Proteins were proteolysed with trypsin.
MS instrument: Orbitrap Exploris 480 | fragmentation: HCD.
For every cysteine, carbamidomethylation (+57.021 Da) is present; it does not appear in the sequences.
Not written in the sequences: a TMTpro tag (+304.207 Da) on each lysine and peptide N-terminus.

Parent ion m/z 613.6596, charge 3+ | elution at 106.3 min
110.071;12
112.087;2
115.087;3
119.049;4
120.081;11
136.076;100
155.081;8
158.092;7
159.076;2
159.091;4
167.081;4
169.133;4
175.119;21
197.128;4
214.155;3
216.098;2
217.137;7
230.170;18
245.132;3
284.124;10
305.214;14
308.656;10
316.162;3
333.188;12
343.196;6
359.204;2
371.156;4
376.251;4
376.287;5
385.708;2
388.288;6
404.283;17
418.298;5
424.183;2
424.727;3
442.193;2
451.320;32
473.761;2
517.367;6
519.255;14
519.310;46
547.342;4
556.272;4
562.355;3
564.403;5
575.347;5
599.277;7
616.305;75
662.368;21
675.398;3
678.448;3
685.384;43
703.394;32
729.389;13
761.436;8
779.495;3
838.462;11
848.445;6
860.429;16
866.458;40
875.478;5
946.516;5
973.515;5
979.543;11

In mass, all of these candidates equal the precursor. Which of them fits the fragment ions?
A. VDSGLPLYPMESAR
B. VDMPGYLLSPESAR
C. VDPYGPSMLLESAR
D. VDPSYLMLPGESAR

Chosen: D (VDPSYLMLPGESAR). For the b and y ions, the match counts are 4 for A, 4 for B, 4 for C and 13 for D.

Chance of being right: 0.99
Interpreted peaks: 175.12 = y1; 333.19 = y3; 519.26 = y5; 616.31 = y6; 308.66 = y6^2; 729.39 = y7; 860.43 = y8; 973.52 = y9; 404.28 = b1; 519.31 = b2; 703.39 = b4; 866.46 = b5; 979.54 = b6; 158.09 = y1-NH3; 316.16 = y3-NH3; 599.28 = y6-NH3; 685.38 = b4-H2O; 848.45 = b5-H2O; 376.29 = a1; 675.40 = a4; 838.46 = a5; 155.08 = internal-PG; 159.08 = internal-SA; 217.14 = internal-LM-CO; 245.13 = internal-LM; 284.12 = internal-PGE; 371.16 = internal-PGES; 442.19 = internal-PGESA; 112.09 = Imm-R-NH3; 136.08 = Imm-Y; 305.21 = whole tag